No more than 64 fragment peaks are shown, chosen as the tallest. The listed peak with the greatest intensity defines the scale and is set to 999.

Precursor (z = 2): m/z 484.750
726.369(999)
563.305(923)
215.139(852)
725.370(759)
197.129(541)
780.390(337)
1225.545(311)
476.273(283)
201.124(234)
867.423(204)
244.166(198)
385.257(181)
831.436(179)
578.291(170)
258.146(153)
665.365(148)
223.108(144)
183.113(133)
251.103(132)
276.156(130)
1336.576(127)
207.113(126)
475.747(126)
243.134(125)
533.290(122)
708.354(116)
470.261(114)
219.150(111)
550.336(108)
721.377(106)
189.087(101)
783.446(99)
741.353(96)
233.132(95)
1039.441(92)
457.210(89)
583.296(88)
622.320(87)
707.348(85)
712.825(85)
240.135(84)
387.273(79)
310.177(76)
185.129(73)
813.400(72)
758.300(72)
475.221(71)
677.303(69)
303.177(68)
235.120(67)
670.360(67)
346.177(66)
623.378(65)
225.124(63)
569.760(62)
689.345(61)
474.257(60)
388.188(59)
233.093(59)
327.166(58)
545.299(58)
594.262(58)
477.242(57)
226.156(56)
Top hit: EIYSISEK - 99%
Molecular formula: C43H69N9O16
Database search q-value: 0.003
From protein: Elongator complex protein 1 (IKI3, Q06706)
Taxon: Saccharomyces cerevisiae
Neutral mass: 967.485 Da
Order taken from the database: E1-I2, I5-S6, E7-K8
Assigned peaks:
726.369(999) = y(6)
563.305(923) = y(5)
215.139(852) = a(2)
725.370(759) = ?
197.129(541) = ?
780.390(337) = ?
1225.545(311) = ?
476.273(283) = y(4)
201.124(234) = ?
867.423(204) = ?
244.166(198) = ?
385.257(181) = ?
831.436(179) = ?
578.291(170) = ?
258.146(153) = y(2)-H2O
665.365(148) = ?
223.108(144) = ?
183.113(133) = ?
251.103(132) = ?
276.156(130) = y(2)
1336.576(127) = ?
207.113(126) = ?
475.747(126) = parent-H2O²⁺
243.134(125) = b(2)
533.290(122) = ?
708.354(116) = y(6)-H2O
470.261(114) = ?
219.150(111) = ?
550.336(108) = ?
721.377(106) = ?
189.087(101) = ?
783.446(99) = ?
741.353(96) = ?
233.132(95) = ?
1039.441(92) = ?
457.210(89) = ?
583.296(88) = ?
622.320(87) = ?
707.348(85) = ?
712.825(85) = ?
240.135(84) = ?
387.273(79) = ?
310.177(76) = ?
185.129(73) = ?
813.400(72) = ?
758.300(72) = ?
475.221(71) = b(4)-H2O
677.303(69) = ?
303.177(68) = ?
235.120(67) = ?
670.360(67) = ?
346.177(66) = ?
623.378(65) = ?
225.124(63) = b(2)-H2O
569.760(62) = ?
689.345(61) = ?
474.257(60) = ?
388.188(59) = b(3)-H2O
233.093(59) = ?
327.166(58) = ?
545.299(58) = y(5)-H2O
594.262(58) = ?
477.242(57) = ?
226.156(56) = ?

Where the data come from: Sample from Saccharomyces cerevisiae. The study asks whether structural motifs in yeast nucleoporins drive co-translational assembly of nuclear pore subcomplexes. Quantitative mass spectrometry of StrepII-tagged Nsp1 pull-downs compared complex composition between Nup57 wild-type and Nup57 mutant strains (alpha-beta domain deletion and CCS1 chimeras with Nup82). Conditions of this sample: material: affinity pull-down eluate. The digesting enzyme was trypsin. The experiment used Orbitrap Fusion Lumos as its mass spectrometer. Peaks come from MaxQuant's processed lists, in which most multiply charged fragments are given as 1+.